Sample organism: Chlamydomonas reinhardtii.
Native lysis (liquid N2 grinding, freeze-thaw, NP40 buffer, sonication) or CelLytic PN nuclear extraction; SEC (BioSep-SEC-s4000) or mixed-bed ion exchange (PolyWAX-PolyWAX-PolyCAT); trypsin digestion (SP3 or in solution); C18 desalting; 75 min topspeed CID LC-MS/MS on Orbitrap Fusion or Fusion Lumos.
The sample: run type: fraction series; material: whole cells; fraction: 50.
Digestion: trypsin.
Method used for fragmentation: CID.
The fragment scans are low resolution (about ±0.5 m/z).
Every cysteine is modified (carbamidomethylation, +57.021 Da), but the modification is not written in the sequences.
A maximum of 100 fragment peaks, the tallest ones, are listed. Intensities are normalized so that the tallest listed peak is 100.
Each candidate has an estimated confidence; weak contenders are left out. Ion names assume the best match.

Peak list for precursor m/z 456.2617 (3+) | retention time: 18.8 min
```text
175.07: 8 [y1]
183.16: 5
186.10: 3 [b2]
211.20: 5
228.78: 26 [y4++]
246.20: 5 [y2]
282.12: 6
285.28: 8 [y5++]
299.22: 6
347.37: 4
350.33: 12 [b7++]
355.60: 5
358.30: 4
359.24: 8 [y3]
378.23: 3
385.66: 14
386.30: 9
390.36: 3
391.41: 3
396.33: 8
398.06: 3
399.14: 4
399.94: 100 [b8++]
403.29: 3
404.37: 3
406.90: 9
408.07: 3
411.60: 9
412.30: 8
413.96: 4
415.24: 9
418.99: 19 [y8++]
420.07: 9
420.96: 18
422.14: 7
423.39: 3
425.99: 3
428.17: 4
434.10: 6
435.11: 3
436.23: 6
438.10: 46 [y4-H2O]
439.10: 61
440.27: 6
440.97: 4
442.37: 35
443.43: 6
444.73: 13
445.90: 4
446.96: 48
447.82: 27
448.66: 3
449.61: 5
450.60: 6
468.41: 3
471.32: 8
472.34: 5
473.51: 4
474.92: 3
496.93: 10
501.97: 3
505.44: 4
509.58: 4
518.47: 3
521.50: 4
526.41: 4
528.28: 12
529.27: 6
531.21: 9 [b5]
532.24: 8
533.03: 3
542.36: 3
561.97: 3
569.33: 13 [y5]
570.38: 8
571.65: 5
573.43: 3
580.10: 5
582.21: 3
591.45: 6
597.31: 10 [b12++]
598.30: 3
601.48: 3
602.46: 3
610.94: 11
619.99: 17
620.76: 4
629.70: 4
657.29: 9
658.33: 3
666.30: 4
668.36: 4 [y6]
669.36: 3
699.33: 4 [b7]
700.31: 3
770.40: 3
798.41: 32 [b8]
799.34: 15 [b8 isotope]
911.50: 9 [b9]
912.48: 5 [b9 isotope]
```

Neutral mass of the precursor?
(m/z − 1.00728) × 3 = 1365.763 Da.

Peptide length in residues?
Number of residues: 13.

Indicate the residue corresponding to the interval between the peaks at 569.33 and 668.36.
gap=99.03; residue=valine (V); residue mass=99.07

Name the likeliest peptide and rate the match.
NAHHAPAVIPIAR (0.99)

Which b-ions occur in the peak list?
b2, b5, b7, b8, b9 and b12.